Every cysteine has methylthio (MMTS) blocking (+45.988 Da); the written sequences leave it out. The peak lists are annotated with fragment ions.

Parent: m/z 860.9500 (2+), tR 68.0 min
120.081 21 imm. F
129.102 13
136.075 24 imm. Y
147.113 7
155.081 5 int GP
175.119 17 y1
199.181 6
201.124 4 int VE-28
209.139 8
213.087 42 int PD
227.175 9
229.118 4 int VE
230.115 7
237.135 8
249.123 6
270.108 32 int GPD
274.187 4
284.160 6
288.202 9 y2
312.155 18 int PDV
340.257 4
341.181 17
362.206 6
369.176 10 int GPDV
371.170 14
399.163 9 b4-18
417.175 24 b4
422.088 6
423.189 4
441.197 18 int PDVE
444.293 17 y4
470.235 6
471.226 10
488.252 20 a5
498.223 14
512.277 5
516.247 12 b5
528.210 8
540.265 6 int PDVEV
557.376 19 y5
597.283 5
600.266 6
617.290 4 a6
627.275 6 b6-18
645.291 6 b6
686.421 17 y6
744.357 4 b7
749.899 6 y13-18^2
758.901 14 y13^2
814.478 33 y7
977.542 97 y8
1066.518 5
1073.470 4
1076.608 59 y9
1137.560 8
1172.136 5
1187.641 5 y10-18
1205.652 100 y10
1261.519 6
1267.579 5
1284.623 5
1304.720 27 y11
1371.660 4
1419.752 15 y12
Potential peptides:
1) FGPDVEVYQELGVLR (very high, 99%)
Modified residues: none
Elemental formula: C79H121N19O24
Precursor mass error: +1.3 ppm
Share of listed intensity explained: 76%
Cleavages seen: 12 of 14
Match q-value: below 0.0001
Protein: Basement membrane-specific heparan sulfate proteoglycan core protein (LOC103509453, A0A3Q0ITJ2)
Organism: Diaphorina citri

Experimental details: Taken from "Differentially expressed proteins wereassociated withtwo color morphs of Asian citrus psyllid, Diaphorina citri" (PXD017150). The analysed material came from Diaphorina citri. Protein digestion was performed with trypsin. Tandem mass spectra were obtained on Q Exactive.